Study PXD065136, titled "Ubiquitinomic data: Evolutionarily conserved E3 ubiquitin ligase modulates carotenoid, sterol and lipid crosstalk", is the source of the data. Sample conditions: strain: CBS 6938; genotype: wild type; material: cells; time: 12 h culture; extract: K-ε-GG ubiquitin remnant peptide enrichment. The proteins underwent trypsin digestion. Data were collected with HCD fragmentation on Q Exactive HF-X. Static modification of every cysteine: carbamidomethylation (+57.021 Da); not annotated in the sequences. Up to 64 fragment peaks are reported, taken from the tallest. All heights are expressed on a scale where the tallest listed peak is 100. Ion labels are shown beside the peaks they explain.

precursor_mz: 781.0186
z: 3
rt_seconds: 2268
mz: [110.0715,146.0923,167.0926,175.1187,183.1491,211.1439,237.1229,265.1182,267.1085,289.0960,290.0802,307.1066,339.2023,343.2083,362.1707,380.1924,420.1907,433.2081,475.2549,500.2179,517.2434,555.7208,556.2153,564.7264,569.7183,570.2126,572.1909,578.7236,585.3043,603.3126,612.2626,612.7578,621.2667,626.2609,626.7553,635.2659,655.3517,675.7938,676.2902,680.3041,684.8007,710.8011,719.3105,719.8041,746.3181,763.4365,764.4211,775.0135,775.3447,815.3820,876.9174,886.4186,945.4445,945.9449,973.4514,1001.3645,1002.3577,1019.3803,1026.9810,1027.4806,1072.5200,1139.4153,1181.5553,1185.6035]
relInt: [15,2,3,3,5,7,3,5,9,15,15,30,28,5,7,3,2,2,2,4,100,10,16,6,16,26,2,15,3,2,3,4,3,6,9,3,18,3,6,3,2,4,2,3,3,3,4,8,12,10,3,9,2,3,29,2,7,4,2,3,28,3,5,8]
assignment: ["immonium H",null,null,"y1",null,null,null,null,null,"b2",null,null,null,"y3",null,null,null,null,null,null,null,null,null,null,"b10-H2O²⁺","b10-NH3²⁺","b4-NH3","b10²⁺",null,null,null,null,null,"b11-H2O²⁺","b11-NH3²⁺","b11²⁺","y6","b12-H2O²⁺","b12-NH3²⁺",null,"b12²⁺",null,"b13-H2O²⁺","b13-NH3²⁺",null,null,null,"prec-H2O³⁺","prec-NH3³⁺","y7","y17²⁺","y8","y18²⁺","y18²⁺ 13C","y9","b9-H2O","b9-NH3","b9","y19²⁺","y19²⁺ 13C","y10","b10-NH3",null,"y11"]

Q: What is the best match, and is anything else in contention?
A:
  QCYHCGGVGHIVSACPSQPAR (0.99)

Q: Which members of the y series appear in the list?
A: y1, y3, y6, y7, y8, y9, y10, y11, y17, y18 and y19.